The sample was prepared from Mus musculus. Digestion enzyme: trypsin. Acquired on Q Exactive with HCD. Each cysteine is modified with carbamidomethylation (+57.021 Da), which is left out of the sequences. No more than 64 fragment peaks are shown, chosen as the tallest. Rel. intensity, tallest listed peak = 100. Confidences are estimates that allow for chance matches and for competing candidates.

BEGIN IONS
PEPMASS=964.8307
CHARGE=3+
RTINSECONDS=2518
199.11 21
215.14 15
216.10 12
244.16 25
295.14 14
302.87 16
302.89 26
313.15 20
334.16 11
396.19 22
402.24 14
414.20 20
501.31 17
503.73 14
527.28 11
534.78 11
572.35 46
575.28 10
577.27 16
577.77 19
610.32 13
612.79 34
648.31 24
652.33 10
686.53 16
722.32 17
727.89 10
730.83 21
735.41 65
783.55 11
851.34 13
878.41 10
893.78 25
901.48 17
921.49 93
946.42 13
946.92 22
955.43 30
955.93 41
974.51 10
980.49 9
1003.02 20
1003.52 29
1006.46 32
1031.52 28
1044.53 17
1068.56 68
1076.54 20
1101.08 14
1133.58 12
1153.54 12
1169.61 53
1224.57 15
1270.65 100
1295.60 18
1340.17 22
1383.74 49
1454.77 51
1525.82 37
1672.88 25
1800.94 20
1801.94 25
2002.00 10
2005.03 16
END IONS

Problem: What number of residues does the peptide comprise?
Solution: 26 residues long.

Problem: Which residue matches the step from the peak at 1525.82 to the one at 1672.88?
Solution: That is a gap of 147.06, so it matches phenylalanine (F) (residue mass 147.07).

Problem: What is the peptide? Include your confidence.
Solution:
* TLPTNTLM[Oxidation]GFGAFAALTTFWYATRPK - 99%

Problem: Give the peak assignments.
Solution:
199.11: PT internal
215.14: b2
216.10: TN internal
244.16: y2
295.14: PTN-H2O internal
313.15: PTN internal
334.16: FW internal
414.20: PTNT internal
501.31: y4
527.28: b5
534.78: y8++
572.35: y5
610.32: b6-H2O
727.89: y12++
735.41: y6
921.49: y7
974.51: y17++
1003.02: y18++
1003.52: y18++ isotope
1068.56: y8
1076.54: y19++
1169.61: y9
1270.65: y10
1383.74: y11
1454.77: y12
1525.82: y13
1672.88: y14
1800.94: y16
1801.94: y16 isotope
2005.03: y18

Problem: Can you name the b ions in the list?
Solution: b2 and b5.

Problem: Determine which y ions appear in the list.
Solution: y2, y4, y5, y6, y7, y8, y9, y10, y11, y12, y13, y14, y16, y17, y18 and y19.

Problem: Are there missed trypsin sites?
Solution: Missed sites: 0.